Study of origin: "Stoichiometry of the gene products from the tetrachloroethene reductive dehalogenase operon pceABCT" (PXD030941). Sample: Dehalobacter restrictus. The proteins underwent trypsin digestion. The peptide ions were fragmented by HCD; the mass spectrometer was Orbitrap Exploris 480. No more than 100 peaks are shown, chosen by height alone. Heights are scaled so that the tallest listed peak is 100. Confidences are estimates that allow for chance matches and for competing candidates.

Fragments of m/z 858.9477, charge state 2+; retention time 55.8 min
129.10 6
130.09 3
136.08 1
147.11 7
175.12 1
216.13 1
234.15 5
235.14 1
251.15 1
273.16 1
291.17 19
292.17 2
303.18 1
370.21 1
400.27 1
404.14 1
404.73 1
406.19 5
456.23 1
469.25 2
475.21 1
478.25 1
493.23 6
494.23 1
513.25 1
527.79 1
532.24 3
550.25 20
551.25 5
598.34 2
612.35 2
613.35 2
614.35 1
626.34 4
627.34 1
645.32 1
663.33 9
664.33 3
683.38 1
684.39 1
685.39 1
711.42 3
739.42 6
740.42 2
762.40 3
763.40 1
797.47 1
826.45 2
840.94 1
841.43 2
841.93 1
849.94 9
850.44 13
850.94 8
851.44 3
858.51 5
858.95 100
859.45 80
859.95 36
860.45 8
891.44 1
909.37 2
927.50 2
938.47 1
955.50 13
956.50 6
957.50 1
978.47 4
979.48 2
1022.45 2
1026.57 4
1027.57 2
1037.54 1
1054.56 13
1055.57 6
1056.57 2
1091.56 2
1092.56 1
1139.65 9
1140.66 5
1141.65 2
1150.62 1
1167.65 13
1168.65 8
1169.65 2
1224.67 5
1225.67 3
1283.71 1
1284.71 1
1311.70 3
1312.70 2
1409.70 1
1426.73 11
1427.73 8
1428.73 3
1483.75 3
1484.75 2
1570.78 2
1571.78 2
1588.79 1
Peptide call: RGNQGIISEVIGSDGSK (confidence 99%)
PTMs: none; Elemental formula: C70H121N23O27; Monoisotopic mass: 1715.8802 Da; Mass error: +0.4 ppm; Protein: Beta-ketoacyl-[acyl-carrier-protein] synthase III (fabH, A0A857DMB1); Position in protein: 168-184; Organism: Dehalobacter restrictus
Annotated peaks:
y1-H2O 129.10
y1-NH3 130.09
y1 147.11
y2-H2O 216.13
y2 234.15
y3-H2O 273.16
y3 291.17
y3 M+1 292.17
b8-H2O(2+) 404.73
y4 406.19
b4 456.23
b9-H2O(2+) 469.25
y5-H2O 475.21
b9(2+) 478.25
y5 493.23
y5 M+1 494.23
b5 513.25
b10(2+) 527.79
y6-H2O 532.24
y6 550.25
y6 M+1 551.25
a6 598.34
b6 626.34
b6 M+1 627.34
y7-H2O 645.32
y7 663.33
y7 M+1 664.33
a7 711.42
b7 739.42
b7 M+1 740.42
y8 762.40
y8 M+1 763.40
b8 826.45
precursor-H2O(2+) 849.94
precursor-NH3(2+) 850.44
precursor-NH3(2+) M+1 850.94
precursor-NH3(2+) M+2 851.44
precursor(2+) 858.95
precursor(2+) M+1 859.45
precursor(2+) M+2 859.95
precursor(2+) M+3 860.45
y9 891.44
a9 927.50
b9-NH3 938.47
b9 955.50
b9 M+1 956.50
b9 M+2 957.50
y10 978.47
y10 M+1 979.48
a10 1026.57
a10 M+1 1027.57
b10-NH3 1037.54
b10 1054.56
b10 M+1 1055.57
b10 M+2 1056.57
y11 1091.56
y11 M+1 1092.56
a11 1139.65
a11 M+1 1140.66
a11 M+2 1141.65
b11-NH3 1150.62
b11 1167.65
b11 M+1 1168.65
b11 M+2 1169.65
b12 1224.67
b12 M+1 1225.67
a13 1283.71
a13 M+1 1284.71
b13 1311.70
b13 M+1 1312.70
b14-NH3 1409.70
b14 1426.73
b14 M+1 1427.73
b14 M+2 1428.73
b15 1483.75
b15 M+1 1484.75
b16 1570.78
b16 M+1 1571.78